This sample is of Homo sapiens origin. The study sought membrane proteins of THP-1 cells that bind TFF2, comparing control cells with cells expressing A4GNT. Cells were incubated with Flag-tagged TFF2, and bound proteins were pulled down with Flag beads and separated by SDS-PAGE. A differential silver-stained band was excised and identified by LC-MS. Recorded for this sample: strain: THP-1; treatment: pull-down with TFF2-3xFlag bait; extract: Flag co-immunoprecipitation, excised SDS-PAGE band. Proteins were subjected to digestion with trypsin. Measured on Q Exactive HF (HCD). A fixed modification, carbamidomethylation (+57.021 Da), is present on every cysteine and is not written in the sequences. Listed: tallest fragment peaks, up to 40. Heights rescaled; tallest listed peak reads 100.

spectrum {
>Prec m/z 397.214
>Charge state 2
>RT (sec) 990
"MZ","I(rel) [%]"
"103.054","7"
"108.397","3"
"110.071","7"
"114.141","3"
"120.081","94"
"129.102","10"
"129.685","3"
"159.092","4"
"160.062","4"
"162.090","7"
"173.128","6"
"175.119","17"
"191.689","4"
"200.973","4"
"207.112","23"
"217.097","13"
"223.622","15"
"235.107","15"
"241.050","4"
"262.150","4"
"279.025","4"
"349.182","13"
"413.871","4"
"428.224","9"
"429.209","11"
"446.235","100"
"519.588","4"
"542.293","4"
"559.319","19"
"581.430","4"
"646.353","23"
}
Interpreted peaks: y1 (175.12); y2 (262.15); y3 (349.18); y4 (446.24); y4++ (223.62); y5 (559.32); y6 (646.35); b2 (235.11); y4-H2O (428.22); y4-NH3 (429.21); y5-NH3 (542.29); b2-H2O (217.10); a2 (207.11); F immonium (120.08)
Putative IDs:
- FSLPSSR 0.99
Mods: none; Elemental formula: C35H56N10O11; Bonds covered: 6 of 6; Source protein: Plexin-C1 (PLXNC1, O60486); Residues: 721-727; Organism: Homo sapiens; Order taken from the database: none